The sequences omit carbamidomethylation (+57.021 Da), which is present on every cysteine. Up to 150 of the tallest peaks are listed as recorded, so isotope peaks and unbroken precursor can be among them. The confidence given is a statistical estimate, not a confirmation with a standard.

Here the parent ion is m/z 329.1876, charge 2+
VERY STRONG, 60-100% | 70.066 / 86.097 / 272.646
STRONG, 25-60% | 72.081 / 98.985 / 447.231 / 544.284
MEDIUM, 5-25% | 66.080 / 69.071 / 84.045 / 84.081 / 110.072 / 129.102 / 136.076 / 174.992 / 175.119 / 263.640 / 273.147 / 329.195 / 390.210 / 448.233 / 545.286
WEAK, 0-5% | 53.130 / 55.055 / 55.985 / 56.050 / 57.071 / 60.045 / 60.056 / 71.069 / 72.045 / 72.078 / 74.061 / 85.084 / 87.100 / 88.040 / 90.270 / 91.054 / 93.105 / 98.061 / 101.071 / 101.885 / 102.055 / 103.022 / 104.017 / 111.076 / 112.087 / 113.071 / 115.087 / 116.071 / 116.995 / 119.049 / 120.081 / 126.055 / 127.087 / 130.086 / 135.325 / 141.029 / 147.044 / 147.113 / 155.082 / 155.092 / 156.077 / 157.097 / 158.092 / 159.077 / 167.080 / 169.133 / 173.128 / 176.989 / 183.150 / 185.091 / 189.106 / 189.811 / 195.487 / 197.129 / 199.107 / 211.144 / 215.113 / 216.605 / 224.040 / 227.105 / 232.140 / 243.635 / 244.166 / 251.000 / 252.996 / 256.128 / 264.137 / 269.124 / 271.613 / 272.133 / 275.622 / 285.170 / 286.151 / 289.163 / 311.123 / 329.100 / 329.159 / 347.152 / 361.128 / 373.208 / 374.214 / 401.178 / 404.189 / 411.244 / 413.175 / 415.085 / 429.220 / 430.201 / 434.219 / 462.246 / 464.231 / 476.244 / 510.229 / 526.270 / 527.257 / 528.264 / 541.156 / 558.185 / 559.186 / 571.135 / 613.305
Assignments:
y1: 175.119
y2: 232.140
y3: 289.163
y5: 447.231
y6: 544.284
y6 2+: 272.646
b2: 211.144
y1-NH3: 158.092
y2-NH3: 215.113
y3-NH3: 272.133
y5-H2O: 429.220
y5-NH3: 430.201
y6-H2O: 526.270
y6-NH3: 527.257
y6-H2O 2+: 263.640
a2: 183.150
int. PS-CO: 157.097
int. SA: 159.077
int. PS-H2O: 167.080
int. PS: 185.091
int. PSA: 256.128
S immonium: 60.045
P immonium: 70.066
L/I immonium: 86.097
R-NH3 immonium: 112.087
P immonium iso1: 71.069
L/I immonium iso1: 87.100
y6 2+ iso1: 273.147
y5 iso1: 448.233
y6-NH3 iso1: 528.264
y6 iso1: 545.286
Assignment: IPSAGGR
Estimated probability: 95%
Mods: none
Molecular formula: C27H48N10O9
Precursor error: +0.1 ppm
Cleavages seen: 5 of 6
From protein: Olfactory receptor (Or9q1, Q7TQQ3)
Protein positions: 228-234
Species: Mus musculus
Stretches of unproven order: S3-A4

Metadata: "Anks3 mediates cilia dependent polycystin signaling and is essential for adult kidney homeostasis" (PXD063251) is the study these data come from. The analysed material came from Mus musculus. Anti-Anks3 immunoprecipitation with Protein G magnetic beads; SDS-PAGE, 75 kDa band excised, in-gel reduction, alkylation and trypsin digestion; nanoACQUITY C18 nanoLC, Orbitrap HCD MS/MS, label-free quantitation, triplicate injections. Experimental condition: strain: Pkd1 flox/flox; Pax8rtTA; TetOCre; material: primary kidney cell culture; extract: anti-Anks3 immunoprecipitate, 75 kDa gel band. Protein cleavage by trypsin. Instrument: Q Exactive Plus.